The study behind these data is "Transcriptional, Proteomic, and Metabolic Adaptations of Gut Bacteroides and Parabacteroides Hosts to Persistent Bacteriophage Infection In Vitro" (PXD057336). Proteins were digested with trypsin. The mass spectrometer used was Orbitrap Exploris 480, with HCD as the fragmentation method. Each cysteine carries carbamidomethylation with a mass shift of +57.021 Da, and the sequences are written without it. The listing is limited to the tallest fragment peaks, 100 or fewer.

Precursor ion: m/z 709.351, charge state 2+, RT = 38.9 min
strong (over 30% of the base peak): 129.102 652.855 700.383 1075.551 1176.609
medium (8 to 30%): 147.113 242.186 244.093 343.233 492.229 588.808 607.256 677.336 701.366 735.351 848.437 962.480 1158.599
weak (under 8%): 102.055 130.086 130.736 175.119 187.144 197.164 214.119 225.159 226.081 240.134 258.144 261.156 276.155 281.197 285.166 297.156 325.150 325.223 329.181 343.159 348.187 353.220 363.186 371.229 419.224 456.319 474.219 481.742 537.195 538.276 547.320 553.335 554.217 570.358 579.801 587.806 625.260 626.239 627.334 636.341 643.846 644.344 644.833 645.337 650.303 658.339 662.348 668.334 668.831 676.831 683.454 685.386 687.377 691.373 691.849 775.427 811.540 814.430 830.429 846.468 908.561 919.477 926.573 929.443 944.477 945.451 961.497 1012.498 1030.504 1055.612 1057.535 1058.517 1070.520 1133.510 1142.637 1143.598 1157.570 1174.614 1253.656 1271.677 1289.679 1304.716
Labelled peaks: [(147.113, "y1"), (261.156, "y2"), (348.187, "y3"), (419.224, "y4"), (547.320, "y5"), (662.348, "y6"), (775.427, "y7"), (846.468, "y8"), (961.497, "y9"), (1075.551, "y10"), (538.276, "y10²⁺"), (1174.614, "y11"), (587.806, "y11²⁺"), (644.833, "y12²⁺"), (244.093, "b2"), (343.159, "b3"), (1070.520, "b10"), (129.102, "y1-H2O"), (130.086, "y1-NH3"), (644.344, "y6-H2O"), (944.477, "y9-NH3"), (1057.535, "y10-H2O"), (1058.517, "y10-NH3"), (1157.570, "y11-NH3"), (226.081, "b2-H2O"), (325.150, "b3-H2O"), (554.217, "b5-H2O"), (625.260, "b6-H2O"), (626.239, "b6-NH3"), (102.055, "a1"), (645.337, "y12²⁺ iso1")]
First choice: ENVNDALDKASNK
Probability correct: 99%
Alternative assignments: none in contention
Mods: none | Chemical formula: C57H96N18O24 | Calculated mass: 1416.6845 Da | Matched intensity: 37% | Backbone bonds with an ion: 12 of 12 | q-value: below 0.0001 | Observed mass: 1416.687 Da
Probable co-eluting peptide: IKTLNLKDESEK (2+), giving b2 242.186, y2 276.155, b3 343.233, y3 363.186, b4 456.319, y4 492.229, b5 570.358, y5 607.256, y6 735.351, b7 811.540, y7 848.437, b8 926.573, y8 962.480, b9 1055.612, b10 1142.637, y10 1176.609, b11 1271.677